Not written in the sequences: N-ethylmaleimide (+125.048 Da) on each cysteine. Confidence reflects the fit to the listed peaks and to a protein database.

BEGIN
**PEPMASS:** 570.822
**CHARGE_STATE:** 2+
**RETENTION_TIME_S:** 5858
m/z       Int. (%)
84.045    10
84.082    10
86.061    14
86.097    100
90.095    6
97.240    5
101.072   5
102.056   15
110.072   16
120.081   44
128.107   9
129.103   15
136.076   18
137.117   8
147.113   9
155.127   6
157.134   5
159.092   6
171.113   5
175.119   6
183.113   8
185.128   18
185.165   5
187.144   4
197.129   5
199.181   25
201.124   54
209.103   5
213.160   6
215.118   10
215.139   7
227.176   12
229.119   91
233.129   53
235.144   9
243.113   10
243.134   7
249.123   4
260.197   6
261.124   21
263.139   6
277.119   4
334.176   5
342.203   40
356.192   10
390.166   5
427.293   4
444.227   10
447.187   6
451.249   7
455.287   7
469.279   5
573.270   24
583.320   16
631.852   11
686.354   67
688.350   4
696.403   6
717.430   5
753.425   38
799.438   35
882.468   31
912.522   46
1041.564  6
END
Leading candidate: VELILEQMR[+10.0083] (high)
Elemental formula: C43[13C]6H87N9[15N]4O15S | Calculated mass: 1139.6248 Da | Backbone bonds with an ion: 7 of 8 | Protein match: GH11341p (Rpn5, Q9V3Z4) | Position in protein: 183-191 | Protein's organism: Drosophila melanogaster | Neutral mass: 1139.629 Da
Labelled peaks:
  185.13 y1
  444.23 y3
  573.27 y4
  686.35 y5
  799.44 y6
  912.52 y7
  1041.56 y8
  229.12 b2
  342.20 b3
  455.29 b4
  201.12 a2
  427.29 a4
  199.18 int LI-CO
  215.14 int EL-CO
  227.18 int LI
  243.13 int EL
  84.05 imm(E-H2O)
  86.10 imm(L/I)
  101.07 imm(Q)
  102.06 imm(E)

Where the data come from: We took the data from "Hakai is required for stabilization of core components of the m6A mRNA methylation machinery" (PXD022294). The specimen is from Drosophila melanogaster. The proteins were cleaved with trypsin. MS/MS on Q Exactive Plus, fragmentation by HCD.